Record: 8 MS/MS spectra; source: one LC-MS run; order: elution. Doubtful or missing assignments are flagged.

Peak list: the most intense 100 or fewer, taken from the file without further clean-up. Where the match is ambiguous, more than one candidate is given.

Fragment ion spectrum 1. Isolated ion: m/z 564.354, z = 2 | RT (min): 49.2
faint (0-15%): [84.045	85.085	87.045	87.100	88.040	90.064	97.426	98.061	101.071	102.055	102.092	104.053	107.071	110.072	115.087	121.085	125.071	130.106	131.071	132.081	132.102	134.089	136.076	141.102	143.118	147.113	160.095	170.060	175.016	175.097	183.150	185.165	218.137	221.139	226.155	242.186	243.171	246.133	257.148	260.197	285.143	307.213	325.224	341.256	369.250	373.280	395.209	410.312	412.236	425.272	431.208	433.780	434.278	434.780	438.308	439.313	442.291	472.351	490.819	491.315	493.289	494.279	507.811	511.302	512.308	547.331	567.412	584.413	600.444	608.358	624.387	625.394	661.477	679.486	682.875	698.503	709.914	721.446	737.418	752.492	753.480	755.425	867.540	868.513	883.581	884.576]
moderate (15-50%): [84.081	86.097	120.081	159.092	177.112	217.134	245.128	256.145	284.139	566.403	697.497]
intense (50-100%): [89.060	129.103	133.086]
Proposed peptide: FPWPKVLKI (prob. 0.99)
Calculated mass: 1126.6903 Da
Bonds covered: 8 of 8
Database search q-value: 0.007
Species: Homo sapiens
Peak identities:
  132.102 y1
  260.197 y2
  373.280 y3
  472.351 y4
  600.444 y5
  697.497 y6
  883.581 y7
  442.291 y7++
  490.819 y8++
  245.128 b2
  431.208 b3
  755.425 b6
  868.513 b7
  242.186 y2-H2O
  243.171 y2-NH3
  433.780 y7-NH3++
  737.418 b6-H2O
  217.134 a2
  325.224 int. PKV
  341.256 int. KVL
  412.236 int. WPK
  438.308 int. PKVL
  511.302 int. WPKV
  566.403 int. PKVLK
  608.358 int. PWPKV
  84.081 K-NH3 immonium
  86.097 L/I immonium
  120.081 F immonium
  159.092 W immonium
  85.085 K-NH3 immonium M+1
  87.100 L/I immonium M+1
  121.085 F immonium M+1
  160.095 W immonium M+1
  218.137 a2 M+1
  246.133 b2 M+1
  439.313 int. PKVL M+1
  512.308 int. WPKV M+1
  698.503 y6 M+1

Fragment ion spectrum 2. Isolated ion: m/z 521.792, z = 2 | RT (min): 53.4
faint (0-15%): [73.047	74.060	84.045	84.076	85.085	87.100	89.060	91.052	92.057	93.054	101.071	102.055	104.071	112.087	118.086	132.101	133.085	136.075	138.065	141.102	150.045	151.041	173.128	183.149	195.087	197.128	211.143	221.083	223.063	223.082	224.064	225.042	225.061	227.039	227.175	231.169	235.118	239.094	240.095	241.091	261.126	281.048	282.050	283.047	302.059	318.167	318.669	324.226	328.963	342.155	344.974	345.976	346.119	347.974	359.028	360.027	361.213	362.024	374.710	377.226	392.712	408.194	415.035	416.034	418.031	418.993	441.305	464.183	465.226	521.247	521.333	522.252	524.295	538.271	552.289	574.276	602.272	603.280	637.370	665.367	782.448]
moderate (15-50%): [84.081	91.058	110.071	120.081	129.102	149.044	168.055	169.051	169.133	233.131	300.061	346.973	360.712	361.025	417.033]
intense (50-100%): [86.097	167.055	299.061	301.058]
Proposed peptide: M[Oxidation]LFGHPLLV (prob. 0.45)
Peak identities:
  118.086 y1
  231.169 y2
  441.305 y4
  782.448 y7
  261.126 b2
  408.194 b3
  602.272 b5
  197.128 b2-CH4SO
  233.131 a2
  574.276 a5
  86.097 L/I immonium
  110.071 H immonium
  120.081 F immonium
  87.100 L/I immonium M+1
  603.280 b5 M+1

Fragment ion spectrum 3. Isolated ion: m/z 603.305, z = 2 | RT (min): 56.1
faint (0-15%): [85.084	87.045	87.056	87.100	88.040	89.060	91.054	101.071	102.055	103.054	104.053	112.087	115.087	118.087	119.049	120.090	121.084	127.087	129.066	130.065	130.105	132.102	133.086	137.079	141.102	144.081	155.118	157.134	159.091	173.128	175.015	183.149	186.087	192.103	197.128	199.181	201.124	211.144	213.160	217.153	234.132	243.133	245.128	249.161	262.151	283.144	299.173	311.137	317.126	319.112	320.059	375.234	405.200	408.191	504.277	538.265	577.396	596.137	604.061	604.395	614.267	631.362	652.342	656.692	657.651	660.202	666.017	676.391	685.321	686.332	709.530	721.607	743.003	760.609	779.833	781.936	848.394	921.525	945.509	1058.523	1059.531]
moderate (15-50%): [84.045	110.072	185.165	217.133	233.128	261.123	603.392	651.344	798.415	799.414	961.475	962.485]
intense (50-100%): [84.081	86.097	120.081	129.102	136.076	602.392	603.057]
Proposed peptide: FPYFFESRI (prob. 0.98)
Calculated mass: 1204.5917 Da
Bonds covered: 7 of 8
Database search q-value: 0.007
Species: Homo sapiens
Peak identities:
  132.102 y1
  375.234 y3
  504.277 y4
  651.344 y5
  798.415 y6
  961.475 y7
  1058.523 y8
  245.128 b2
  408.191 b3
  217.133 a2
  84.045 E-H2O immonium
  86.097 L/I immonium
  102.055 E immonium
  112.087 R-NH3 immonium
  120.081 F immonium
  136.076 Y immonium
  87.100 L/I immonium M+1
  121.084 F immonium M+1
  137.079 Y immonium M+1
  652.342 y5 M+1
  799.414 y6 M+1
  962.485 y7 M+1
  1059.531 y8 M+1

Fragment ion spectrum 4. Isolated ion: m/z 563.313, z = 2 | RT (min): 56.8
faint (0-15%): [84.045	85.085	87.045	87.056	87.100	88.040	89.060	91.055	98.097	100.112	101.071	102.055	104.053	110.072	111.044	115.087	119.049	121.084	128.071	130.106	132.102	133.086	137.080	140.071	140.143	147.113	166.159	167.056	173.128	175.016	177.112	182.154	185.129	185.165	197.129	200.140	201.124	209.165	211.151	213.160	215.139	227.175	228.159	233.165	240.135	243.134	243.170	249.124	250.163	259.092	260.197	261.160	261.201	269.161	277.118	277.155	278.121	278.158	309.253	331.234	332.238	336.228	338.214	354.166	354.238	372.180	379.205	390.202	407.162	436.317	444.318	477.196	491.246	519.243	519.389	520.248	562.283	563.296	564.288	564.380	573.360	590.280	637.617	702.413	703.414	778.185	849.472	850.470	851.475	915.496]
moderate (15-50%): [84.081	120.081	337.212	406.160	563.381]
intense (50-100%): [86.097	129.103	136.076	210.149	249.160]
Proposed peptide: YLFEEIAKI (prob. 0.99)
Calculated mass: 1124.6118 Da
Bonds covered: 6 of 8
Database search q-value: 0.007
Species: Homo sapiens
Peak identities:
  132.102 y1
  260.197 y2
  331.234 y3
  444.318 y4
  573.360 y5
  849.472 y7
  277.155 b2
  243.170 y2-NH3
  249.160 a2
  185.129 int. IA
  200.140 int. AK
  215.139 int. EI-CO
  233.165 int. LF-CO
  243.134 int. EI
  249.124 int. FE-CO
  259.092 int. EE
  261.160 int. LF
  277.118 int. FE
  390.202 int. LFE
  406.160 int. FEE
  519.243 int. LFEE
  84.045 E-H2O immonium
  84.081 K-NH3 immonium
  86.097 L/I immonium
  102.055 E immonium
  120.081 F immonium
  136.076 Y immonium
  85.085 K-NH3 immonium M+1
  87.100 L/I immonium M+1
  121.084 F immonium M+1
  137.080 Y immonium M+1
  250.163 a2 M+1
  261.201 y2 M+1
  278.121 int. FE M+1
  278.158 b2 M+1
  332.238 y3 M+1
  407.162 int. FEE M+1
  520.248 int. LFEE M+1
  850.470 y7 M+1
  851.475 y7 M+2

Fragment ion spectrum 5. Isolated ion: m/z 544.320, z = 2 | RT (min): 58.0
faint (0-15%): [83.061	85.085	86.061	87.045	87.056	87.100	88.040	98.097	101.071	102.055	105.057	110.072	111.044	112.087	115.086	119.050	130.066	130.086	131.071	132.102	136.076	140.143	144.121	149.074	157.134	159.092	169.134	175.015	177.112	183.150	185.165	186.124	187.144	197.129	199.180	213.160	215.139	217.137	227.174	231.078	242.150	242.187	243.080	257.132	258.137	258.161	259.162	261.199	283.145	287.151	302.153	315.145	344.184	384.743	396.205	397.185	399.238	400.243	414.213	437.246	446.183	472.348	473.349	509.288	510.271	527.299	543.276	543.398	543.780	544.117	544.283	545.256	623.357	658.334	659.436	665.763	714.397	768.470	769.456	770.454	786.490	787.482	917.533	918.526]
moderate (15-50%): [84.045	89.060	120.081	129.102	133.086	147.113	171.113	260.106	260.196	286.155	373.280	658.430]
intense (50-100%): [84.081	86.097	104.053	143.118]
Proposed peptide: GLMQWVILK (prob. 0.99)
Calculated mass: 1086.6260 Da
Bonds covered: 7 of 8
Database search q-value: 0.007
Species: Homo sapiens
Peak identities:
  147.113 y1
  260.196 y2
  373.280 y3
  472.348 y4
  658.430 y5
  786.490 y6
  917.533 y7
  171.113 b2
  302.153 b3
  129.102 y1-H2O
  130.086 y1-NH3
  242.187 y2-H2O
  769.456 y6-NH3
  143.118 a2
  185.165 int. VI-CO
  199.180 int. IL-CO
  213.160 int. VI
  227.174 int. IL
  258.161 int. WV-CO
  260.106 int. MQ
  286.155 int. WV
  287.151 int. QW-CO
  315.145 int. QW
  399.238 int. WVI
  414.213 int. QWV
  446.183 int. MQW
  527.299 int. QWVI
  545.256 int. MQWV
  84.045 Q-NH3 immonium
  84.081 K-NH3 immonium
  86.097 L/I immonium
  101.071 Q immonium
  104.053 M immonium
  159.092 W immonium
  85.085 K-NH3 immonium M+1
  87.100 L/I immonium M+1
  105.057 M immonium M+1
  144.121 a2 M+1
  259.162 int. WV-CO M+1
  261.199 y2 M+1
  400.243 int. WVI M+1
  473.349 y4 M+1
  659.436 y5 M+1
  770.454 y6-NH3 M+1

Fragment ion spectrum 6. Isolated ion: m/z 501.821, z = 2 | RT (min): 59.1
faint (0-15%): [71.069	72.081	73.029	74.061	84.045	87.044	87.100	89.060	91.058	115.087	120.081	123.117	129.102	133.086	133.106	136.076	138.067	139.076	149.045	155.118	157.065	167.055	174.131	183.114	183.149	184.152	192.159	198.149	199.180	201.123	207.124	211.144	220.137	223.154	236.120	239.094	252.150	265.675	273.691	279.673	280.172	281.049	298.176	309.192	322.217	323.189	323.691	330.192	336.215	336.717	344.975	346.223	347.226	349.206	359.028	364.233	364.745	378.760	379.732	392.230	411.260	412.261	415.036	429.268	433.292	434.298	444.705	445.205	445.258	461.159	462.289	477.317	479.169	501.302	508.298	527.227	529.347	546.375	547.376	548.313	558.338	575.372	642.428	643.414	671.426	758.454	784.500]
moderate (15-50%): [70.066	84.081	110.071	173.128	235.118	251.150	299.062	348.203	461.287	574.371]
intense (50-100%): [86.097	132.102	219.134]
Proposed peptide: LPHLIPLSI (prob. 0.95)
Calculated mass: 1001.6274 Da
Bonds covered: 7 of 8
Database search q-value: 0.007
Species: Homo sapiens
Peak identities:
  132.102 y1
  219.134 y2
  429.268 y4
  211.144 b2
  348.203 b3
  461.287 b4
  574.371 b5
  671.426 b6
  336.215 b6++
  784.500 b7
  201.123 y2-H2O
  411.260 y4-H2O
  330.192 b3-H2O
  183.149 a2
  433.292 a4
  546.375 a5
  207.124 int. PH-CO
  223.154 int. HL-CO
  235.118 int. PH
  251.150 int. HL
  298.176 int. PLS
  364.233 int. HLI
  558.338 int. PHLIP
  70.066 P immonium
  86.097 L/I immonium
  110.071 H immonium
  71.069 P immonium M+1
  87.100 L/I immonium M+1
  133.106 y1 M+1
  184.152 a2 M+1
  220.137 y2 M+1
  236.120 int. PH M+1
  336.717 b6++ M+1
  349.206 b3 M+1
  412.261 y4-H2O M+1
  434.298 a4 M+1
  462.289 b4 M+1
  547.376 a5 M+1
  575.372 b5 M+1

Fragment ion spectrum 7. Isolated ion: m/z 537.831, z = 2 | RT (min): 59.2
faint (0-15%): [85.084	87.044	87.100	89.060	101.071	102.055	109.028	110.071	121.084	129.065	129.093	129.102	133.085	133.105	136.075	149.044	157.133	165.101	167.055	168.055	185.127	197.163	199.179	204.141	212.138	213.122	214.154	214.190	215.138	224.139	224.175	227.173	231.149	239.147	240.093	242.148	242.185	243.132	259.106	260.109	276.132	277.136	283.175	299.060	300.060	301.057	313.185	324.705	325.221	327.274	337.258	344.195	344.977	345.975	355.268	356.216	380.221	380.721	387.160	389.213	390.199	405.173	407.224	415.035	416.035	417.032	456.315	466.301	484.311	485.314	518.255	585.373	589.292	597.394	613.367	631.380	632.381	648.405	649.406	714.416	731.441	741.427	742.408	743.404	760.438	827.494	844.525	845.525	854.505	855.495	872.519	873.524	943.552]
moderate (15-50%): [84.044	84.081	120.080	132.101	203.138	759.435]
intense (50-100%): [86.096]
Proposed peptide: KLLEFQLAL (prob. 0.98)
Calculated mass: 1073.6485 Da
Bonds covered: 7 of 8
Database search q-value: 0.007
Species: Homo sapiens
Peak identities:
  132.101 y1
  203.138 y2
  242.185 b2
  355.268 b3
  484.311 b4
  631.380 b5
  759.435 b6
  380.221 b6++
  872.519 b7
  943.552 b8
  185.127 y2-H2O
  224.175 b2-H2O
  337.258 b3-H2O
  466.301 b4-H2O
  613.367 b5-H2O
  741.427 b6-H2O
  742.408 b6-NH3
  854.505 b7-H2O
  855.495 b7-NH3
  214.190 a2
  327.274 a3
  456.315 a4
  731.441 a6
  844.525 a7
  199.179 int. LL-CO
  214.154 int. QL-CO
  215.138 int. LE-CO
  227.173 int. LL
  242.148 int. QL
  243.132 int. LE
  276.132 int. FQ
  313.185 int. QLA
  356.216 int. LLE
  389.213 int. FQL
  390.199 int. LEF
  405.173 int. EFQ
  518.255 int. LEFQ
  84.044 E-H2O immonium
  84.081 K-NH3 immonium
  86.096 L/I immonium
  101.071 Q immonium
  102.055 E immonium
  120.080 F immonium
  85.084 K-NH3 immonium M+1
  87.100 L/I immonium M+1
  121.084 F immonium M+1
  133.105 y1 M+1
  204.141 y2 M+1
  277.136 int. FQ M+1
  380.721 b6++ M+1
  485.314 b4 M+1
  632.381 b5 M+1
  743.404 b6-NH3 M+1
  760.438 b6 M+1
  845.525 a7 M+1
  873.524 b7 M+1

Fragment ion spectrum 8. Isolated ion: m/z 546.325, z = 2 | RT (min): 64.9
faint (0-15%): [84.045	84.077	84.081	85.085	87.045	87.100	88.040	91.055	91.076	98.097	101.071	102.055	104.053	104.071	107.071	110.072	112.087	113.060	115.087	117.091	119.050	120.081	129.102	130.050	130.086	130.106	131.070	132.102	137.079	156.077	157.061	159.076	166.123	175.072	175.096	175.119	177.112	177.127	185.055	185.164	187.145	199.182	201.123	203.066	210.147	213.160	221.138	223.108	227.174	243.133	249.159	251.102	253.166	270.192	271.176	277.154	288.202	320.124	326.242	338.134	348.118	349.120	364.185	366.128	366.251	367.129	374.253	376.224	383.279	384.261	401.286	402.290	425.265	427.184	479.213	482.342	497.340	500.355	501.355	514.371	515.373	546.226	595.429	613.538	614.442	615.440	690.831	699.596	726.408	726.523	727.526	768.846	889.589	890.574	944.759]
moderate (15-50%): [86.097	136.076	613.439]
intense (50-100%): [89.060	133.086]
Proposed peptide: DSYLVLIRI (prob. 0.99)
Calculated mass: 1090.6386 Da
Bonds covered: 7 of 8
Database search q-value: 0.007
Species: Homo sapiens
Peak identities:
  132.102 y1
  288.202 y2
  401.286 y3
  514.371 y4
  613.439 y5
  726.523 y6
  889.589 y7
  203.066 b2
  366.128 b3
  479.213 b4
  270.192 y2-H2O
  271.176 y2-NH3
  383.279 y3-H2O
  384.261 y3-NH3
  497.340 y4-NH3
  185.055 b2-H2O
  348.118 b3-H2O
  88.040 a1
  175.072 a2
  338.134 a3
  326.242 int. LVL
  364.185 int. SYL
  376.224 int. YLV
  482.342 int. VLIR
  86.097 L/I immonium
  112.087 R-NH3 immonium
  136.076 Y immonium
  87.100 L/I immonium M+1
  137.079 Y immonium M+1
  349.120 b3-H2O M+1
  367.129 b3 M+1
  402.290 y3 M+1
  515.373 y4 M+1
  614.442 y5 M+1
  615.440 y5 M+2
  727.526 y6 M+1

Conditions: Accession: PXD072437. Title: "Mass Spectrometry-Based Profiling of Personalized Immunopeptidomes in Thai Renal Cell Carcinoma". Biological source: Homo sapiens. Tissue pulverised and lysed; HLA class I complexes immunopurified with W6/32 antibody on Protein G; peptides eluted in 10% acetic acid; offline RP-HPLC into 11 pooled fractions; nano LC-MS/MS on Q Exactive, label-free. Sample conditions: material: kidney tumour tissue; clinical group: renal cell carcinoma; extract: HLA class I immunopeptides (W6/32 immunoprecipitation); fraction: 9. The samples were not digested with a protease. Measured on Q Exactive HF.